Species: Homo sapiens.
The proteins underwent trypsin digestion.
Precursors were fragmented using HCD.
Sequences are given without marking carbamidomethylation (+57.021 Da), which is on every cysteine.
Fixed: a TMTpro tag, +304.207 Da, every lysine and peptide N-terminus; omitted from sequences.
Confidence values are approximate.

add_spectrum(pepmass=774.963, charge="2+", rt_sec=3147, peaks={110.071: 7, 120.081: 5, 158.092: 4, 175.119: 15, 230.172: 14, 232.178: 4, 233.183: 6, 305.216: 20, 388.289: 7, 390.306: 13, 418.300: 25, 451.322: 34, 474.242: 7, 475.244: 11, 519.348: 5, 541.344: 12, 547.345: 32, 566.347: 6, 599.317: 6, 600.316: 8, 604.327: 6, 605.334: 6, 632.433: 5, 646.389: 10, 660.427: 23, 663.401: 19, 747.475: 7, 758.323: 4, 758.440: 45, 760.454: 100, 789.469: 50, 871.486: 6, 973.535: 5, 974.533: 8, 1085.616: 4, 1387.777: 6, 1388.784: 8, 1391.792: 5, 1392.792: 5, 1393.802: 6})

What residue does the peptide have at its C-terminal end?
Lysine, i.e. K.

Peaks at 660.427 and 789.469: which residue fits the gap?
The gap equals 129.042 and corresponds to glutamate (E), which has a residue mass of 129.043.

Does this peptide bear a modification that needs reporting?
The answer is no.

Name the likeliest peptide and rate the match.
IELEPPDK - 99%

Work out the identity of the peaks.
- 305.216: cleaved tag
- 390.306: a1+
- 418.300: b1+
- 451.322: y1+
- 519.348: a2+
- 547.345: b2+
- 566.347: y2+
- 632.433: a3+
- 660.427: b3+
- 663.401: y3+
- 760.454: y4+
- 789.469: b4+
- 871.486: y5-H2O+

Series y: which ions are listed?
y1, y2, y3 and y4.

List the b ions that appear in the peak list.
b1, b2, b3 and b4.